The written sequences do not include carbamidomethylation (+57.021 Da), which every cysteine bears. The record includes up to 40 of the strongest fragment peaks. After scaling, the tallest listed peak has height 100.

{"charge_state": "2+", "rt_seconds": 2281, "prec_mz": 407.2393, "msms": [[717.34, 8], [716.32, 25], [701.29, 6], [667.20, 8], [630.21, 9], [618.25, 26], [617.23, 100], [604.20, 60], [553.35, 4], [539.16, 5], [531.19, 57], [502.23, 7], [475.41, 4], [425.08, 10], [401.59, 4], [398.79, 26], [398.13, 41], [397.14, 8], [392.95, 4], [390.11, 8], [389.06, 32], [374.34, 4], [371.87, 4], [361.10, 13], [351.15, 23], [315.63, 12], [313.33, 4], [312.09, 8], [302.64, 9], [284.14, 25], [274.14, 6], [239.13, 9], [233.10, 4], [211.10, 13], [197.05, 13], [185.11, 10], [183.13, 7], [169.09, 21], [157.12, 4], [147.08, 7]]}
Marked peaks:
ion	m/z
y(1) +K	147.08
y(3) +IE	389.06
y(4) +I	502.23
y(5) +D	617.23
y(6) +V	716.32
b(2) +PV	197.05
b(3) +D	312.09
b(4) +I	425.08
b(6) +IE	667.20
a(2)	169.09
a(3)	284.14
a(4)	397.14
prec-H2O++	398.13
y(3) isotope	390.11
y(5) isotope	618.25
y(6) isotope	717.34
Candidate peptides:
  PVDIIEK (almost certain)
Chemical formula: C37H64N8O12 | Matched intensity: 53% | Bond coverage: 5 of 6 | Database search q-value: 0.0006 | Protein match: Carbamate kinase-like protein YqeA (yqeA, Q46807) | Location: 165-171 | Taxon: Escherichia coli | Observed mass: 812.464 Da | Stretches of unproven order: I5-E6

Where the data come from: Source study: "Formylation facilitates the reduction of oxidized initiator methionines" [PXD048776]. organism=Escherichia coli. The study asks how formylation or acetylation of initiator methionines affects their oxidation and their enzymatic reduction by methionine sulfoxide reductases. These two runs appear to be in vitro assays of a formylated MobB N-terminal substrate reduced by MsrA or by MsrB. Recorded for this sample: method: C18 nanoLC, Orbitrap Fusion Lumos, positive mode, DDA CID. Digestion protease: trypsin. The fragmentation method was CID. Low-resolution MS/MS; allow 0.5 m/z on fragment masses.